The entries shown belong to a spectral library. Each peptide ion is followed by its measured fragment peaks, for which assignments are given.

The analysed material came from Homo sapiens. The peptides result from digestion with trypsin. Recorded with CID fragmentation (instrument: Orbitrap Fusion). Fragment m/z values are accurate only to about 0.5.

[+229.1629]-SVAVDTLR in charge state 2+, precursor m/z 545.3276
175.1	10	y_1+
230.2	13	?
231.2	3	?
288.2	3	y_2+
317.2	5	b_1+
345.3	5	?
372.2	3	y_3-NH3+
376.4	7	?
388.3	3	a_2+
389.4	75	y_3+
390.3	8	y_3+ iso1
392.9	3	?
416.5	17	b_2+
452.3	18	?
464.5	4	?
466.9	4	?
473.4	14	?
474.4	8	?
487.4	15	b_3+
492.4	4	?
504.2	4	y_4+
505.4	3	?
507.8	4	?
510.0	8	?
513.3	4	?
514.3	7	?
515.8	3	?
517.5	5	?
519.1	21	?
522.4	6	?
523.8	32	?
527.5	12	?
528.9	12	?
530.3	6	?
531.1	7	?
533.5	9	?
534.6	4	?
536.5	39	prec-H2O++
586.4	12	b_4+
588.3	3	?
603.4	4	y_5+
616.4	8	?
617.4	7	?
674.3	8	y_6+
701.4	100	b_5+
702.5	12	b_5+ iso1
730.2	6	?
731.4	6	?
732.5	5	?
739.4	3	?
773.3	7	?
784.3	5	b_6-H2O+
802.5	18	b_6+
859.3	4	?
860.6	18	?
887.8	3	?
897.5	5	b_7-H2O+
914.2	3	?
915.3	10	?
931.3	21	?
932.3	41	?
933.2	30	?
934.3	28	?
935.6	32	?
Conf.: 99%

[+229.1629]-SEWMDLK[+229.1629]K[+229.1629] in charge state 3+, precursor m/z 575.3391
230.2	8	?
317.3	2	b_1+
367.3	2	?
376.3	13	y_1+
377.2	4	y_1+ iso1
408.5	4	?
418.3	2	a_2+
424.0	95	y_3++
425.3	3	?
446.3	8	b_2+
447.4	3	?
460.3	2	?
463.4	2	?
473.2	2	?
481.3	3	y_4++
482.0	3	?
490.4	2	?
520.3	11	?
523.3	3	?
531.3	2	?
540.6	3	?
544.1	2	?
547.0	7	y_5++
549.3	3	?
551.0	4	?
552.2	2	?
553.4	5	?
554.8	15	?
558.1	10	?
559.8	9	?
560.5	3	?
561.2	8	?
564.0	10	?
566.5	13	?
569.6	7	?
580.9	2	?
603.5	23	?
604.7	11	?
617.3	2	?
632.0	5	?
640.2	15	y_6++
661.1	2	?
675.2	11	b_7++
684.0	8	?
688.4	2	?
689.4	4	?
690.4	3	?
691.4	8	?
692.5	3	?
695.8	2	?
704.6	7	y_7++
714.8	2	?
715.9	6	?
718.9	3	?
743.4	3	?
748.2	25	?
763.2	2	b_4+
775.4	18	?
777.1	5	?
783.9	100	?
785.0	57	?
785.9	39	?
878.2	26	b_5+
879.5	16	?
Conf.: 99%

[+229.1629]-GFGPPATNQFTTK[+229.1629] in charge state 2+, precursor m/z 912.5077
376.3	21	y_1+
406.3	12	a_2+
434.3	16	b_2+
491.3	15	b_3+
578.3	14	y_3+
667.4	33	y_10++ or b_5-H2O+
718.2	9	?
725.4	13	y_4+
756.2	14	b_6+
818.1	9	?
826.7	11	?
833.0	14	?
834.4	12	?
836.0	10	?
840.4	9	?
845.5	9	?
846.8	9	?
847.8	12	?
853.4	10	y_5+
857.2	20	b_7+
858.0	14	b_7+ iso1
858.9	52	?
860.3	26	?
863.0	9	?
864.0	9	?
865.1	11	?
868.1	11	?
870.2	10	?
871.1	10	?
872.0	22	?
876.9	17	?
879.0	20	?
879.6	11	?
880.2	84	?
880.9	64	?
882.1	11	?
884.2	11	?
885.2	22	?
885.9	18	?
889.2	11	?
890.4	41	?
891.3	55	?
894.4	52	?
896.8	9	?
900.9	25	?
903.1	14	?
903.9	43	?
927.7	42	?
928.4	100	?
967.2	14	y_6+
1009.3	11	?
1068.2	13	?
1099.4	15	b_9+
1139.2	10	?
1236.3	17	?
1246.3	11	?
1333.6	30	y_10+
1390.7	28	y_11+
1594.9	14	?
1665.9	12	?
1666.9	24	?
1667.9	20	?
1668.9	17	?
1669.9	21	?
Conf.: 99%